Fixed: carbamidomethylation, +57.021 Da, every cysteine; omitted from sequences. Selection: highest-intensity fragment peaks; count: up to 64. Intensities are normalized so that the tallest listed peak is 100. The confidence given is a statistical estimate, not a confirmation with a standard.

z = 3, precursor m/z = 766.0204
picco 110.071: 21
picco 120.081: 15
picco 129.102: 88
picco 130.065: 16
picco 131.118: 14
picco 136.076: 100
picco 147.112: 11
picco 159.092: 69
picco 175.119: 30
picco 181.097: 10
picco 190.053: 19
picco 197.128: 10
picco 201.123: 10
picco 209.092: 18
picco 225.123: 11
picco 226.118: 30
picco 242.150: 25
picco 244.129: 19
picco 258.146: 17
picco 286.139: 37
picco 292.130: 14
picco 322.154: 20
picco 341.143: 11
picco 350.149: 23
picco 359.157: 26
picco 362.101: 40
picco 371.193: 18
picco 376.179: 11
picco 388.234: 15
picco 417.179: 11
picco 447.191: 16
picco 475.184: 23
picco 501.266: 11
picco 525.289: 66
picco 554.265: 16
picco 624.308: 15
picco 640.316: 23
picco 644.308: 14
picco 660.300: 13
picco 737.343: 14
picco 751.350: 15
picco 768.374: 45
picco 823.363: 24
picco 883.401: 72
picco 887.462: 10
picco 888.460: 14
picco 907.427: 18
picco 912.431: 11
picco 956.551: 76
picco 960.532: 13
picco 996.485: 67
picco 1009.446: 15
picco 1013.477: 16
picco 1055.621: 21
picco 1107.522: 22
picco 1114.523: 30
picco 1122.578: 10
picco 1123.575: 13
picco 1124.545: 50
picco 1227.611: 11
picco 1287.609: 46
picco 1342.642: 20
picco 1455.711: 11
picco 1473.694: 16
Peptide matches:
1. DKDGLMYWYQLDQDHNVR (99%)
Mods: none
Precursor mass error: +0.7 ppm
Source protein: Remodeling and spacing factor 1 (Rsf1, E9PWW9)
Protein positions: 162-179
Fragment annotation: 110.071 (Imm-H); 136.076 (Imm-Y); 159.092 (Imm-W); 175.119 (y1); 226.118 (b2-H2O); 244.129 (b2); 286.139 (internal-DGL); 292.130 (internal-YQ); 322.154 (internal-YW-CO); 341.143 (b3-H2O); 350.149 (internal-YW); 359.157 (b3); 376.179 (y6-NH3^2); 388.234 (y3); 417.179 (internal-DGLM); 525.289 (y4); 554.265 (y9-NH3^2); 640.316 (y5); 644.308 (y10^2); 660.300 (b6); 737.343 (y11^2); 751.350 (y6-NH3); 768.374 (y6); 823.363 (b7); 883.401 (y7); 996.485 (y8); 1009.446 (b8); 1107.522 (y9-NH3); 1124.545 (y9); 1287.609 (y10); 1473.694 (y11)
Further peaks fit a co-eluting peptide: IQEITEQLDITTSEYEKEK (3+, m/z 766.38): 147.112 (y1); 242.150 (b2); 371.193 (b3); 912.431 (y7); 1013.477 (y8); 1114.523 (y9); 1227.611 (y10); 1342.642 (y11)

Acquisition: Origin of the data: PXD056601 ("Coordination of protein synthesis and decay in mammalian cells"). Organism: Mus musculus. The proteins were cleaved with trypsin. The instrument was Orbitrap Exploris 480, and the fragmentation method was HCD.